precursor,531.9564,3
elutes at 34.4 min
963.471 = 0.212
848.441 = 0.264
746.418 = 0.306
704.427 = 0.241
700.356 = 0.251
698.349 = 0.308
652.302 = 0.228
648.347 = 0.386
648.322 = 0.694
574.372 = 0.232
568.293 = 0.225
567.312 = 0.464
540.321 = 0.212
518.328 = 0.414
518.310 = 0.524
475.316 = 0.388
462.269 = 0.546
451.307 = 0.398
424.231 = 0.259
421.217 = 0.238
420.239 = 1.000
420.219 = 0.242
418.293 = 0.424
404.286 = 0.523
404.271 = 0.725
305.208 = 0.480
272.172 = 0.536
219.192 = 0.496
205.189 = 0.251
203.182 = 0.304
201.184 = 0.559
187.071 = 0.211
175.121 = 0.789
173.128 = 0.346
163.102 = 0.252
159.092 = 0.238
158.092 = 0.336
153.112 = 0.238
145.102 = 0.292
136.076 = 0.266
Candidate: [iTRAQ8plex]-VNLDSLGESISR
P(correct): 99%
Elemental formula: C60[13C]7H116N19[15N]O24
Theoretical neutral mass: 1592.8677 Da
Precursor error: -12.7 ppm
Explained intensity: 25%
Bond coverage: 7 of 11
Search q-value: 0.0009
Organism: Felis catus
Stretches of unproven order: S5-L6, G7-E8, S9-S11
Ions assigned: 175.121 y1, 648.322 y6, 462.269 y4, 404.286 b1, 518.328 b2, 158.092 y1-NH3, 848.441 y8, 963.471 y9

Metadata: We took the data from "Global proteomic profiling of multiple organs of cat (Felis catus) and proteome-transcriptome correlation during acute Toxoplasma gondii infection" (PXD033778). The material is from Felis catus. Experimental condition: time: 7 days post-infection. Protein cleavage by trypsin. Mass spectrometer used: TripleTOF 5600.